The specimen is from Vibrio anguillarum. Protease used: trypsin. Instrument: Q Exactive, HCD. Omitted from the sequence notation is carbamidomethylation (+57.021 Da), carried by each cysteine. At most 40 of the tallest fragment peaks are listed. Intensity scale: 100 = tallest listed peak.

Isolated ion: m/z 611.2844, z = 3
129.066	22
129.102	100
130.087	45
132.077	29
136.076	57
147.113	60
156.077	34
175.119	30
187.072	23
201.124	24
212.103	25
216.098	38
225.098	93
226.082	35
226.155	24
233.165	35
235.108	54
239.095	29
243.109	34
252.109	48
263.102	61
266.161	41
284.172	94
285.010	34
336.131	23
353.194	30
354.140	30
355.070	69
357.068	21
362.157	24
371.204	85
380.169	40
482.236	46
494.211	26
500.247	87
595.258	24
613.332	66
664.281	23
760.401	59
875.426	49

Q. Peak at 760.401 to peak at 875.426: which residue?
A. The gap comes to 115.025. The residue that fits is aspartate (D), residue mass 115.027.

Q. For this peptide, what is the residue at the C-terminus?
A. The residue is lysine (K).

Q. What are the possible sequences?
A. NQHNTSQFDFIESHK
Confidence: 99%
Lower-ranked matches: n/a

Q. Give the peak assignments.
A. y1-H2O at 129.102 | y1-NH3 at 130.087 | y1 at 147.113 | internal-NT at 216.098 | b2-H2O at 225.098 | b2-NH3 at 226.082 | internal-FD-CO at 235.108 | b4-NH3++ at 239.095 | b2 at 243.109 | internal-HN at 252.109 | internal-FD at 263.102 | y2-H2O at 266.161 | y2 at 284.172 | internal-ESH-H2O at 336.131 | y3-H2O at 353.194 | internal-ESH at 354.140 | b3-H2O at 362.157 | y3 at 371.204 | b3 at 380.169 | y4-H2O at 482.236 | b4 at 494.211 | y4 at 500.247 | b5 at 595.258 | y5 at 613.332 | b6-H2O at 664.281 | y6 at 760.401 | y7 at 875.426

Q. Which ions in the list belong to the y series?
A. y1, y2, y3, y4, y5, y6 and y7.

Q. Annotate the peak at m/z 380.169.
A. m/z 380.169 = b3; the first 3 residues (NQH), charge 1+.